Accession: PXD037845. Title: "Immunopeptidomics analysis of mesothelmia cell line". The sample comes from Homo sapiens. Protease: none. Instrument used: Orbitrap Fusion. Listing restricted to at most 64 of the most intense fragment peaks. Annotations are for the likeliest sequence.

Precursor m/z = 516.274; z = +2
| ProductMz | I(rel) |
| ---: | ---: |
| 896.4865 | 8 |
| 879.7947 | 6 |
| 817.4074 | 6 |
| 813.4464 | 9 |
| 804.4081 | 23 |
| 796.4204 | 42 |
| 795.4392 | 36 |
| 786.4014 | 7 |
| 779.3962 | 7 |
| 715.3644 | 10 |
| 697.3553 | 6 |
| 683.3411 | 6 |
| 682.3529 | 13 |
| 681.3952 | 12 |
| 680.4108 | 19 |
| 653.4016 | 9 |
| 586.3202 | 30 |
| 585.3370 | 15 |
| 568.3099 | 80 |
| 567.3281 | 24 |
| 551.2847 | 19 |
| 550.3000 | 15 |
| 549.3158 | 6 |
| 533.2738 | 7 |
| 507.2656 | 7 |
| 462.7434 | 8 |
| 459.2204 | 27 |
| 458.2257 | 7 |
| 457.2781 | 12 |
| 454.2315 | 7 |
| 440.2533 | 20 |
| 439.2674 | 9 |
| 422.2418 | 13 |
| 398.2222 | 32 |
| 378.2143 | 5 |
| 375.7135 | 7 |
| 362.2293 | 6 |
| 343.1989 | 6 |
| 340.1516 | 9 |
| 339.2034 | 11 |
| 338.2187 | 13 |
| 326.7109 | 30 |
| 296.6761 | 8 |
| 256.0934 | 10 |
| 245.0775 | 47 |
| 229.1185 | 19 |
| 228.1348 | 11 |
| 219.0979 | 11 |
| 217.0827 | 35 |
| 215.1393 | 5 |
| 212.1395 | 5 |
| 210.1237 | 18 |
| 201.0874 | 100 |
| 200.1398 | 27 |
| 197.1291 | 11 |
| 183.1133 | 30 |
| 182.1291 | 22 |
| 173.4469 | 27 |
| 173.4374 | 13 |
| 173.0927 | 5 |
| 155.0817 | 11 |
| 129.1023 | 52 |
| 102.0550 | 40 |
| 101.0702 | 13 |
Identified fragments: 101.0702 (a_1) | 102.0550 (immonium E) | 200.1398 (a_2) | 201.0874 (y_2-H2O) | 210.1237 (b_2-H2O) | 217.0827 (int DE-CO) | 219.0979 (y_2) | 228.1348 (b_2) | 229.1185 (int LD) | 245.0775 (int DE) | 338.2187 (b_3-H2O) | 339.2034 (b_3-NH3) | 343.1989 (int TQL) | 398.2222 (b_7-H2O^2) | 439.2674 (b_4-H2O) | 440.2533 (b_4-NH3) | 457.2781 (b_4) | 458.2257 (int TQLD) | 462.7434 (b_8-H2O^2) | 507.2656 (precursor-H2O^2) | 567.3281 (b_5-H2O) | 568.3099 (b_5-NH3) | 585.3370 (b_5) | 680.4108 (b_6-H2O) | 681.3952 (b_6-NH3) | 786.4014 (y_7-H2O) | 795.4392 (b_7-H2O) | 796.4204 (b_7-NH3) | 804.4081 (y_7) | 813.4464 (b_7)
Interpretation: QVKTQLDEA (0.99)
Modified residues: none; Calculated monoisotopic mass: 1030.5295 Da; Bond coverage: 4 of 8; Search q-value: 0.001; Source protein: E3 ubiquitin-protein ligase BRE1B (RNF40, O75150); Taxon: Homo sapiens